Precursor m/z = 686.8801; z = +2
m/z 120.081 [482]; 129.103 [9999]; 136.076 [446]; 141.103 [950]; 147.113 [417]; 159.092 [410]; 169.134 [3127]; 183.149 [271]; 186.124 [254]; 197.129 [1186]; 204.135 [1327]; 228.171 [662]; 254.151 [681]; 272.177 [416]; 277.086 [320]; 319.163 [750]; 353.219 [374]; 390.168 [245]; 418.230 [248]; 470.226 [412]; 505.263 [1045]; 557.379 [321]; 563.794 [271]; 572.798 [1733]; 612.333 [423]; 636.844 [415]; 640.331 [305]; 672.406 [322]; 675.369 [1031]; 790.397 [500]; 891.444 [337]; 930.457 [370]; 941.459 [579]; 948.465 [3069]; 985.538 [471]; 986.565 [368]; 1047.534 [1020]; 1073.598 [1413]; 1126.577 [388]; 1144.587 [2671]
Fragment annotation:
W immonium 159.092
a(2) 272.177
y(5) 557.379
y(6) 672.406
y(9) 986.565
y(10) 1073.598
Proposed peptides:
1. LWSSNLDLIVGR, 0.85
Mods: none
Chemical formula: C62H101N17O18
Intensity explained: 8%
Backbone bonds with an ion: 4 of 11
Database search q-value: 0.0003
Measured neutral mass: 1371.746 Da
Residues whose order the peaks leave open: L1-W2, S4-L6, L8-R12

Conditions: Protein cleavage by trypsin. Precursor fragmentation: HCD.